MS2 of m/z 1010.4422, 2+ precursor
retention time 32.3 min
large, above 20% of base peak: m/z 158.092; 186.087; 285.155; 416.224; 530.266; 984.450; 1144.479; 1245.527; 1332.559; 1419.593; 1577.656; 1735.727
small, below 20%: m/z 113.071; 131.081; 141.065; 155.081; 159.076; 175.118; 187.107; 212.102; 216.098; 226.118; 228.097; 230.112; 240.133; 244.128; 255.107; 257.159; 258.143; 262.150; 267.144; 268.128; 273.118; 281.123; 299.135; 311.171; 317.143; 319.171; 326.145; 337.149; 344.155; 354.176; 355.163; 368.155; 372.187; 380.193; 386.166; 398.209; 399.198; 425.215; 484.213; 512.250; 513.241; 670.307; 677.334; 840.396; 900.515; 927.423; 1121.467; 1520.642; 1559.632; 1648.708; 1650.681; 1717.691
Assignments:
175.118  y1
262.150  y2
319.171  y3
416.224  y4
530.266  y5
677.334  y6
840.396  y7
927.423  y8
984.450  y9
1144.479  y10
1245.527  y11
1332.559  y12
1419.593  y13
1520.642  y14
1577.656  y15
1648.708  y16
1735.727  y17
186.087  b2
285.155  b3
372.187  b4
398.209  y4-H2O
399.198  y4-NH3
512.250  y5-H2O
513.241  y5-NH3
267.144  b3-H2O
268.128  b3-NH3
354.176  b4-H2O
355.163  b4-NH3
425.215  b5-H2O
670.307  b8-H2O
158.092  a2
257.159  a3
131.081  SA-CO internal
141.065  SA-H2O internal
155.081  PG internal
159.076  SA internal
187.107  VS internal
212.102  NP internal
216.098  SAG internal
230.112  AGT internal
240.133  AVS-H2O internal
258.143  AVS internal
317.143  SAGT internal
Plausible peptides:
- NAVSAGTSSTC[Carbamidomethyl]GSYFNPGSR (0.99)
PTMs: carbamidomethylation on C11
Monoisotopic mass: 2018.8752 Da
Intensity explained: 86%
Observed mass: 2018.870 Da
Cleavage: one end was not made by the enzyme
Order taken from the database: N1-A2

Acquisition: Species listed for the study: Mycobacterium tuberculosis and Homo sapiens. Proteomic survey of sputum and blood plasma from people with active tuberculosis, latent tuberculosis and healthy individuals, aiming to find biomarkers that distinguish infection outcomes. Recorded for this sample: extract: FASP tryptic digest. The sample was digested using trypsin. MS2 spectra: HCD, acquired on Q Exactive.